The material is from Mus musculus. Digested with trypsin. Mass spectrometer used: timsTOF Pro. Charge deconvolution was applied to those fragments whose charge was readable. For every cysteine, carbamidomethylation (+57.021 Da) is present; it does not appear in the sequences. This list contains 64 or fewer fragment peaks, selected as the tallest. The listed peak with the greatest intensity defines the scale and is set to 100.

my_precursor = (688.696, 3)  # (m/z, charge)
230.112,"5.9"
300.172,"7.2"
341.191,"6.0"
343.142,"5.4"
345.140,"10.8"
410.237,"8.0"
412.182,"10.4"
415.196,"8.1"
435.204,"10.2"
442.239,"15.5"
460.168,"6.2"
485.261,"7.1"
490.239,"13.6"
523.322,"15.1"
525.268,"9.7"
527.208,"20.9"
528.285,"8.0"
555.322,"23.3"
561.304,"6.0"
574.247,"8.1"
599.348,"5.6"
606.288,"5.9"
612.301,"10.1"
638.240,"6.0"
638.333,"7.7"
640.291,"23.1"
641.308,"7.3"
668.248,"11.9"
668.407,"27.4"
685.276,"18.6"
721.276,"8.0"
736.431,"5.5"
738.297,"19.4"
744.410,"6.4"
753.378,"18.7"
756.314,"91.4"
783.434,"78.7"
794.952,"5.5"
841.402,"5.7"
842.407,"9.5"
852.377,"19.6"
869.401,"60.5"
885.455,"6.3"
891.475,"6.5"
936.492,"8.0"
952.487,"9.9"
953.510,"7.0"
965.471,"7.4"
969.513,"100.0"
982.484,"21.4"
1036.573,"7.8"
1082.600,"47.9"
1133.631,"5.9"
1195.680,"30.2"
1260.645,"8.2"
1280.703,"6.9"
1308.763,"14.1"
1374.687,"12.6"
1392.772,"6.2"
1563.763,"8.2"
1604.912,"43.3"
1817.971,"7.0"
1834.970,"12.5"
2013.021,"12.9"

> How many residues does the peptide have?
Number of residues: 18.

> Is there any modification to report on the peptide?
No, nothing to report.

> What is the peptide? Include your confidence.
TQDDPQAIIIWDILTGHK [99%]

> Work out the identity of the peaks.
230.112 = b2; 300.172 = internal-IW; 341.191 = y3; 345.140 = b3; 410.237 = internal-PQAI; 412.182 = internal-DPQA; 415.196 = internal-IWD; 442.239 = y4; 460.168 = b4; 485.261 = y8++; 523.322 = internal-PQAII; 555.322 = y5; 668.248 = b6-NH3; 668.407 = y6; 685.276 = b6; 738.297 = b7-H2O; 756.314 = b7; 783.434 = y7; 841.402 = a8; 852.377 = b8-NH3; 869.401 = b8; 952.487 = y8-NH3; 969.513 = y8; 982.484 = b9; 1082.600 = y9; 1195.680 = y10; 1308.763 = y11; 1604.912 = y14; 1834.970 = y16